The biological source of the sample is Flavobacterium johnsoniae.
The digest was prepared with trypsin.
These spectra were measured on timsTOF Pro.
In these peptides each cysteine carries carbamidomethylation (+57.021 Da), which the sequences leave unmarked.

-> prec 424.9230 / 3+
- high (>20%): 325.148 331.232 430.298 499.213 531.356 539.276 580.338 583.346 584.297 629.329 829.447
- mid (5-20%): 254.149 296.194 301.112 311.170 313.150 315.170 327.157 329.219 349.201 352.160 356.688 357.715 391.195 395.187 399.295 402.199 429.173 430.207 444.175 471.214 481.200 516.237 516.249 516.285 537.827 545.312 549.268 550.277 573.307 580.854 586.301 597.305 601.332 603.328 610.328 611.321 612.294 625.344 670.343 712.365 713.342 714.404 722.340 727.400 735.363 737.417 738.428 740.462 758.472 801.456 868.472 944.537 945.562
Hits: {"ISKGENLTVIAK": "99%"}
Mods: none
Calculated monoisotopic mass: 1271.7449 Da
Share of listed intensity explained: 35%
Cleavages seen: 7 of 11
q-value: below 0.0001
Protein match: Cell wall-associated hydrolase, NlpC family (SAMN05444388_11332, A0A1M5U7H4)
Protein's organism: Flavobacterium johnsoniae
Measured neutral mass: 1271.747 Da
Residues the ladder does not order: S2-K3, G4-E5, I10-K12
Interpreted peaks:
m/z 531.356: y5
m/z 629.329: b6
m/z 331.232: y3
m/z 580.338: y11++
m/z 430.298: y4
m/z 611.321: b6-H2O
m/z 944.537: y9
m/z 758.472: y7
m/z 740.462: y7-H2O
m/z 301.112: internal GEN
m/z 329.219: b3
m/z 601.332: a6
m/z 612.294: b6-NH3
m/z 402.199: internal SKGE
m/z 315.170: b6++